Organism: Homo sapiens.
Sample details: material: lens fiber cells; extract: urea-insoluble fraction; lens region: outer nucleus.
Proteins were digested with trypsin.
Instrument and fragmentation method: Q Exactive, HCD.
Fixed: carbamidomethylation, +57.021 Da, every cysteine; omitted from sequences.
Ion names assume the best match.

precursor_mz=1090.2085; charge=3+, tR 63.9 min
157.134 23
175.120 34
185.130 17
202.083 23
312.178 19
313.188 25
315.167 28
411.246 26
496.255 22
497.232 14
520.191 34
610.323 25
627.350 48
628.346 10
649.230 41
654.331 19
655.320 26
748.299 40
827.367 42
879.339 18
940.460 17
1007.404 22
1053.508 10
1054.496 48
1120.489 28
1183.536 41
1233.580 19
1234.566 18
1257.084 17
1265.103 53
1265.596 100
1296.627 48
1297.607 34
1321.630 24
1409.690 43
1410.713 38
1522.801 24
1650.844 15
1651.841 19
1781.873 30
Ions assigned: 175.120 (y1+) | 312.178 (y2+) | 411.246 (y3+) | 655.320 (y5+) | 827.367 (y7+) | 940.460 (y8+) | 1054.496 (y9+) | 1183.536 (y10+) | 1296.627 (y11+) | 1409.690 (y12+) | 1522.801 (y13+) | 1650.844 (y14+) | 1781.873 (y15+) | 1265.103 (y21++) | 1321.630 (y22++) | 185.130 (b2+) | 313.188 (b3+) | 627.350 (b6+) | 496.255 (b5-H2O+) | 497.232 (b5-NH3+) | 610.323 (b6-NH3+) | 157.134 (a2+) | 202.083 (internal SN) | 315.167 (internal SNI) | 520.191 (internal PFCD) | 649.230 (internal PFCDE) | 748.299 (internal PFCDEV) | 1265.596 (y21++ iso1) | 1651.841 (y14+ iso1)
Proposed peptide: ALQSNIIPFCDEVMQLLLENLGN(+0.98)EN(+0.98)VHR, probability 0.98
Calculated monoisotopic mass: 3267.5904 Da; Error: +4.1 ppm; Intensity explained: 80%; Cleavages seen: 17 of 27; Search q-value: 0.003; Order not shown by the fragments: A1-L2, S4-I6, P8-V13, G22-N23, E24-N25